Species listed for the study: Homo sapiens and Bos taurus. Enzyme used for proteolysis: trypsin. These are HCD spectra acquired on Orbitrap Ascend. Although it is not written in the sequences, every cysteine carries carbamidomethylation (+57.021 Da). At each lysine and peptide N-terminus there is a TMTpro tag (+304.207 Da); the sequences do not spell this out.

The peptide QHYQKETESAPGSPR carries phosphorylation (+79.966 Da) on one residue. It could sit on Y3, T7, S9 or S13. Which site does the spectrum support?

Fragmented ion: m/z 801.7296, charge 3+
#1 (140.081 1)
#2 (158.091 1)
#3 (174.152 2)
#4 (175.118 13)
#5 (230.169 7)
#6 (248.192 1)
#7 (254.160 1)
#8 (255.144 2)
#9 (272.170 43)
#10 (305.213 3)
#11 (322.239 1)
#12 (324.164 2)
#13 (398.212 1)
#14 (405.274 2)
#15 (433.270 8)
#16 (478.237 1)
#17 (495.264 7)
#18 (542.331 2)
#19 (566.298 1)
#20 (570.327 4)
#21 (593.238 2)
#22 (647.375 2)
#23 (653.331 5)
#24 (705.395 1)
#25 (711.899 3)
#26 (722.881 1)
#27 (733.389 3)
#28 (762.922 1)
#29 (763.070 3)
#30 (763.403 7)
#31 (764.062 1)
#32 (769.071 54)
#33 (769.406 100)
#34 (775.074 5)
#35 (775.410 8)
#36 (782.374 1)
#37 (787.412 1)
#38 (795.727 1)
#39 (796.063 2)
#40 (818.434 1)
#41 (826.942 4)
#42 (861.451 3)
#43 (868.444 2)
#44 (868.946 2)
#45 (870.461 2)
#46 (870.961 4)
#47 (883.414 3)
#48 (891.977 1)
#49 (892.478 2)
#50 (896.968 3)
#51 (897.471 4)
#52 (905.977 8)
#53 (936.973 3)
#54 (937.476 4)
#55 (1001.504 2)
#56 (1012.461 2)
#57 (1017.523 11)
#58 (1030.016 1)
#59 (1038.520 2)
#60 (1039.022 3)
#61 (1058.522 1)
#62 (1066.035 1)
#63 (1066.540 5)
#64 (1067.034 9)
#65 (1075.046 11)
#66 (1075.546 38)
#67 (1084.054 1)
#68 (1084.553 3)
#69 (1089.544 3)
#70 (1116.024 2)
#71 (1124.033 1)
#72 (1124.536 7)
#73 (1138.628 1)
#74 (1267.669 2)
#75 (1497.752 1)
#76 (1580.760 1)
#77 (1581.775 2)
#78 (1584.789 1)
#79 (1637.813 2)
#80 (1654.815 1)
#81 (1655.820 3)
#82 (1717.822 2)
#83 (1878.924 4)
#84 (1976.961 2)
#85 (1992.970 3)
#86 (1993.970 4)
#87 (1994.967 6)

S13, not S9, is consistent with y5 at 593.238, b9^2+ at 870.461 and b10^2+ at 905.977. The evidence from b8^2+ at 826.942, b9^2+ at 870.461 and b10^2+ at 905.977 fits S13 and not T7. For b8^2+ at 826.942, b4 at 861.451 and b10^2+ at 905.977, S13 gives a match and placement on Y3 gives none. The site is S13, that is, QHYQKETESAPGS[Phospho]PR.

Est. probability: 99%
Fragment assignments: 158.09 -> y1-NH3; 175.12 -> y1; 254.16 -> y2-H2O; 255.14 -> y2-NH3; 272.17 -> y2; 305.21 -> whole tag; 398.21 -> y4-H3PO4; 405.27 -> a1; 433.27 -> b1; 495.26 -> y5-H3PO4; 542.33 -> a2; 566.30 -> y6-H3PO4; 570.33 -> b2; 593.24 -> y5; 647.38 -> b5^2+; 653.33 -> y7-H3PO4; 705.40 -> a3; 711.90 -> b6^2+; 722.88 -> y11-H3PO4^2+; 733.39 -> b3; 769.07 -> parent-H3PO4^3+; 769.41 -> parent-H3PO4^3+ 13C; 782.37 -> y8-H3PO4; 795.73 -> parent-H2O^3+; 796.06 -> parent-NH3^3+; 818.43 -> b8-NH3^2+; 826.94 -> b8^2+; 861.45 -> b4; 868.44 -> y13-H3PO4^2+; 868.95 -> y13-H3PO4^2+ 13C; 870.46 -> b9^2+; 870.96 -> b9^2+ 13C; 883.41 -> y9-H3PO4; 896.97 -> b10-H2O^2+; 897.47 -> b10-NH3^2+; 905.98 -> b10^2+; 936.97 -> y14-H3PO4^2+; 937.48 -> y14-H3PO4^2+ 13C; 1012.46 -> y10-H3PO4; 1017.52 -> b13-H3PO4^2+